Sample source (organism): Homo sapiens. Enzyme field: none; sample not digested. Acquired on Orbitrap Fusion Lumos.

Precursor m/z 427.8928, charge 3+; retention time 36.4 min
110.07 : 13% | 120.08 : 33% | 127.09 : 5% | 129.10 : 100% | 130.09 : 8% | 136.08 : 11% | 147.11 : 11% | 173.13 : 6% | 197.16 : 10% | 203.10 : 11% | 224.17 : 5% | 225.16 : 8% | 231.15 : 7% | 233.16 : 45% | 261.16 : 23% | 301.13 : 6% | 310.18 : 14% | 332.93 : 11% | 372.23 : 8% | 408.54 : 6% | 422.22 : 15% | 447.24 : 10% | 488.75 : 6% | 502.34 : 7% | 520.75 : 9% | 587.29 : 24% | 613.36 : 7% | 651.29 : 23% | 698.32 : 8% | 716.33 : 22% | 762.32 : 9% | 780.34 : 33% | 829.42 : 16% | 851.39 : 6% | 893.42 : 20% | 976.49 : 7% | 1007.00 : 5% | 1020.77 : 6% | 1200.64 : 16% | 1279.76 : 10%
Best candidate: KLFLEGM[+15.9949]HYK (confidence 99%)
Modifications: oxidation on M7; Precursor mass error: -1.7 ppm; Share of listed intensity explained: 69%; Bonds covered: 7 of 9; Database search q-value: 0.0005; Precursor neutral mass: 1280.657 Da; Stretches of unproven order: K1-L2, G6-M7
Annotated peaks: 129.10 = y1-H2O; 780.34 = y6; 120.08 = immonium F; 587.29 = y5-CH4SO; 651.29 = y5; 716.33 = y6-CH4SO; 893.42 = y7; 829.42 = y7-CH4SO; 422.22 = p-NH3+++; 310.18 = y2; 110.07 = immonium H; 136.08 = immonium Y; 147.11 = y1; 447.24 = y3; 520.75 = y8++; 762.32 = y6-H2O; 130.09 = y1-NH3; 225.16 = b2-NH3; 372.23 = b3-NH3; 502.34 = b4; 976.49 = y8-CH4SO; 488.75 = y8-CH4SO++; 224.17 = b2-H2O